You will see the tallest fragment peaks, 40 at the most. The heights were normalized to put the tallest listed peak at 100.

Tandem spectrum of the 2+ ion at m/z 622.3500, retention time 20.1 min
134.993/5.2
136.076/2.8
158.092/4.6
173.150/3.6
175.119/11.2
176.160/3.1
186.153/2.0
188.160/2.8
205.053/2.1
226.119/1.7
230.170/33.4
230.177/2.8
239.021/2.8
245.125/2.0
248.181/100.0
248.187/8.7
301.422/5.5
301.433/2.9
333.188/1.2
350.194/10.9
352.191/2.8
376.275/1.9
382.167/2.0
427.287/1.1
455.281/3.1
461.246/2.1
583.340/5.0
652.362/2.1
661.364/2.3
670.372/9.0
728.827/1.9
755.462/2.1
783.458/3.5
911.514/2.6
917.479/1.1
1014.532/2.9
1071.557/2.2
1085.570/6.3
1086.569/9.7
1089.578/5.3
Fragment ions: y(1) = 175.119 | y(3) = 333.188 | y(4) = 461.246 | y(6) = 661.364 | y(8) = 917.479 | b(2) = 455.281 | b(3) = 583.340 | b(4) = 670.372 | b(5) = 783.458 | b(6) = 911.514 | y(1)-17 = 158.092 | y(2)-17 = 245.125 | b(4)-18 = 652.362 | a(2) = 427.287 | a(5) = 755.462 | whole tag = 230.170
Candidate: [+229.1629]-PQQSIQASR (confidence 99%)
Elemental formula: C49[13C]4H91N16[15N]O17
Mass error: -2.3 ppm
Matched intensity: 31%
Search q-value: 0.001
Protein: Basement membrane-specific heparan sulfate proteoglycan core protein (Hspg2, Q05793)
Location: 412-420
Observed mass: 1242.685 Da
Peptide ends: one end was not made by the enzyme
Residues the ladder does not order: A7-S8

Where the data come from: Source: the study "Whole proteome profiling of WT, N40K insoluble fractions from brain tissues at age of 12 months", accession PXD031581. The sample was prepared from Mus musculus. Recorded for this sample: run type: fraction series; material: hippocampus; time: 12 months of age; extract: RIPA-insoluble fraction (8 M urea, 2% SDS); tmt mix: wild type and N40K transgenic; fraction: 33. The digest was prepared with trypsin. For these measurements the instrument was Q Exactive HF and fragmentation was done by HCD.